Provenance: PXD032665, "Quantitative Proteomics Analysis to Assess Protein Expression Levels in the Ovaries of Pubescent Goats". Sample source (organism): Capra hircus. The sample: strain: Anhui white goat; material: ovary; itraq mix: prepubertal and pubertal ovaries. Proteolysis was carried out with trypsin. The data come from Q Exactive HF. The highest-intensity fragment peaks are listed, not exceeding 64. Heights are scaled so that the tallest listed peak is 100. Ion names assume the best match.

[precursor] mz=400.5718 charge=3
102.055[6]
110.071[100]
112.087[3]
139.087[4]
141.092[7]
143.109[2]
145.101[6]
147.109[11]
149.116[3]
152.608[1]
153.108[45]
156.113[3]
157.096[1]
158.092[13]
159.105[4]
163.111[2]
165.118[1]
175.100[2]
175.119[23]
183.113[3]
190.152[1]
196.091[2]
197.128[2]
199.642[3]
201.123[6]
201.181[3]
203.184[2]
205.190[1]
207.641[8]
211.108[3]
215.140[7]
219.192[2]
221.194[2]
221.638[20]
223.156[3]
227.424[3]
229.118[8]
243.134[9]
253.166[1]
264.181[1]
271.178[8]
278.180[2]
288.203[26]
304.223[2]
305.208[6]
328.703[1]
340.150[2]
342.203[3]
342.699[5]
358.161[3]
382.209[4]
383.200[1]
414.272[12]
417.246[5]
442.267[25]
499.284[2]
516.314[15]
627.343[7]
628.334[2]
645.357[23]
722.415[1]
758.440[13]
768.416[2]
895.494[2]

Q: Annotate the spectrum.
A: 175.119: y1 +R, 288.203: y2 +L, 417.246: y3 +E, 516.314: y4 +V, 645.357: y5 +E, 758.440: y6 +I, 442.267: b1 +[iTRAQ8plex]-H, 221.638: b1^2, 278.180: b2^2 +I, 342.699: b3^2 +E, 158.092: y1-NH3, 271.178: y2-NH3, 499.284: y4-NH3, 627.343: y5-H2O, 628.334: y5-NH3, 414.272: a1, 201.123: EV-CO internal, 211.108: EV-H2O internal, 215.140: IE-CO internal, 229.118: EV internal, 243.134: IE internal, 340.150: EVE-H2O internal, 342.203: IEV internal, 358.161: EVE internal, 102.055: Imm-E, 110.071: Imm-H, 112.087: Imm-R-NH3

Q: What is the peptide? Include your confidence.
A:
1. [iTRAQ8plex]-HIEVELR (99%)